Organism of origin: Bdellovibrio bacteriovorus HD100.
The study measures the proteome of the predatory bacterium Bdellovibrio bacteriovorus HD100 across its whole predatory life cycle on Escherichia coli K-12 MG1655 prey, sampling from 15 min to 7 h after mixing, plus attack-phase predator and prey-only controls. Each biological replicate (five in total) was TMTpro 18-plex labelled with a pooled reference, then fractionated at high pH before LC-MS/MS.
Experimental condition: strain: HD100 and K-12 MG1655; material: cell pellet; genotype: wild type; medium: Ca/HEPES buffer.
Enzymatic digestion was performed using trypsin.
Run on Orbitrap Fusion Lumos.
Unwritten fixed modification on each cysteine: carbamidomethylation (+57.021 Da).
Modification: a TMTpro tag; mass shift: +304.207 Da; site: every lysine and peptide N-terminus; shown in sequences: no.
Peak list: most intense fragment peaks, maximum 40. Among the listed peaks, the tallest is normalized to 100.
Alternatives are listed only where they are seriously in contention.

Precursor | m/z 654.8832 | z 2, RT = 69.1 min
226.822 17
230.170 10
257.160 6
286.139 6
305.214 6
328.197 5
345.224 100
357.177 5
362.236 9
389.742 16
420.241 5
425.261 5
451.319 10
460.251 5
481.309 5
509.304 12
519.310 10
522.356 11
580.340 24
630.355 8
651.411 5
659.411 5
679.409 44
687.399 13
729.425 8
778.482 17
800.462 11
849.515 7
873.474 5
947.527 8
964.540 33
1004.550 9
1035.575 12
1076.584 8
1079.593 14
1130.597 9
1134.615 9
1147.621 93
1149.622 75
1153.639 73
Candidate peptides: {"GFAVVADAVR": "very strong, 99%"}
Monoisotopic mass: 1307.7522 Da
Intensity explained: 46%
Precursor neutral mass: 1307.752 Da
Residues whose order the peaks leave open: V9-R10
Annotation: y3 = 345.224, y4 = 460.251, y6 = 630.355, y7 = 729.425, y8 = 800.462, y9 = 947.527, b1 = 362.236, b2 = 509.304, b3 = 580.340, b4 = 679.409, b5 = 778.482, b6 = 849.515, b7 = 964.540, b8 = 1035.575, y2-NH3 = 257.160, y3-NH3 = 328.197, a2 = 481.309, a4 = 651.411, int VAD = 286.139, int VADA = 357.177, tag ion = 305.214